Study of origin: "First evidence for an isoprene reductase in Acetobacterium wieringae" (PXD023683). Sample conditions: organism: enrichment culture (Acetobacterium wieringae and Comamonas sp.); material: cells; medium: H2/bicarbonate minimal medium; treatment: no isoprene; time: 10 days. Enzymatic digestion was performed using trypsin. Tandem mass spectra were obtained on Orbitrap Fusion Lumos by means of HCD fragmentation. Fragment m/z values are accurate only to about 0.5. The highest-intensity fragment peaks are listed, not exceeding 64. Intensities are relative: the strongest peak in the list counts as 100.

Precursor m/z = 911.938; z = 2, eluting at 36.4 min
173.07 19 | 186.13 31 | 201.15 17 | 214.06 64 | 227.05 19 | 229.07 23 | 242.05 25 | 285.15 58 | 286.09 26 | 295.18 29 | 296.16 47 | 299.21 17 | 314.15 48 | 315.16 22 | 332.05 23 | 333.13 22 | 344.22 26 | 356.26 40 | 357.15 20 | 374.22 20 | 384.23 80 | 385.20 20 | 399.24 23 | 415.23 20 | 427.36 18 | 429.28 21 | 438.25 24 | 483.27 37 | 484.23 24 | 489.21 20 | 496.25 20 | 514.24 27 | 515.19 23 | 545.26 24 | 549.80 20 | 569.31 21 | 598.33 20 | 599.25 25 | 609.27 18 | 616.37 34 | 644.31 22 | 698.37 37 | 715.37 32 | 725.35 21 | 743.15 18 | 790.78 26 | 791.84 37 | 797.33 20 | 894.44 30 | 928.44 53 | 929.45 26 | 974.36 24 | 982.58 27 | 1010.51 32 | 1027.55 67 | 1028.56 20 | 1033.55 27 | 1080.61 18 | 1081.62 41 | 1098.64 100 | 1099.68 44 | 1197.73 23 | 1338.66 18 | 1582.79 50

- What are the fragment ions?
  295.18 = y2; 725.35 = y6; 1010.51 = y9; 285.15 = b3; 384.23 = b4; 483.27 = b5; 698.37 = b7; 928.44 = b9; 1027.55 = b10; 1098.64 = b11; 1197.73 = b12; 609.27 = y5-NH3; 1080.61 = b11-H2O; 356.26 = a4; 385.20 = b4 M+1; 929.45 = b9 M+1; 1028.56 = b10 M+1; 1099.68 = b11 M+1

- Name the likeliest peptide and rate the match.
  1) VANVVTNDDVAVEDSLY | 99%

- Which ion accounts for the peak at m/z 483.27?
  The peak at m/z 483.27 is b5: the first 5 residues (VANVV), charge 1+.

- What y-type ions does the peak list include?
  y2, y6 and y9.

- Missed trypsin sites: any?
  None were missed.